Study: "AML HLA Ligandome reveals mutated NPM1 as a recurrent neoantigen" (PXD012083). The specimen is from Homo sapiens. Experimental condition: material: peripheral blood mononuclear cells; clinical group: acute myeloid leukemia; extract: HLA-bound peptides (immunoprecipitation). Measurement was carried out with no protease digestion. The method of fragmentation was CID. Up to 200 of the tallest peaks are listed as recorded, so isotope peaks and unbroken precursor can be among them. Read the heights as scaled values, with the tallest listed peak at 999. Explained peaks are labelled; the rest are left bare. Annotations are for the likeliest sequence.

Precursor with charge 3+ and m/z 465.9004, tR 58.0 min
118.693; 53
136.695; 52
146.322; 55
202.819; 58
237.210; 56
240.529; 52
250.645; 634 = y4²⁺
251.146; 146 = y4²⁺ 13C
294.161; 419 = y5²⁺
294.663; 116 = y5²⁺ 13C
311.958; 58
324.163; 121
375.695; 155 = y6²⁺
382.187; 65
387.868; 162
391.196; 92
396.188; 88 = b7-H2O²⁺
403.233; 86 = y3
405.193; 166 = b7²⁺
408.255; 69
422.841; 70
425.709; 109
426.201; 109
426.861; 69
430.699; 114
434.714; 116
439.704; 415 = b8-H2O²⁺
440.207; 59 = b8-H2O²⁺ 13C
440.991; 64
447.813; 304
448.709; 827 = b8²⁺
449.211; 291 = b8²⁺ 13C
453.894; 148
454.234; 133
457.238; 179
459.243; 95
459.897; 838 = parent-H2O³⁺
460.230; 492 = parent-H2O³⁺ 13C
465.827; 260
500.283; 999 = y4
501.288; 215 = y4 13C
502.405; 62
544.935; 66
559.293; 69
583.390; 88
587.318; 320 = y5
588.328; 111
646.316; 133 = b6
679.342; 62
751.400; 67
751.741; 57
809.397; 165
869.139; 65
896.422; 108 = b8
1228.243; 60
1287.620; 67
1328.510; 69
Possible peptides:
1. DSRSLSYSPVER, probability 0.90
Molecular formula: C58H94N18O22; Monoisotopic mass: 1394.6790 Da; Precursor mass error: +0.3 ppm; Protein's organism: Homo sapiens; Observed mass: 1394.679 Da; Residues the ladder does not order: D1-S6, V10-R12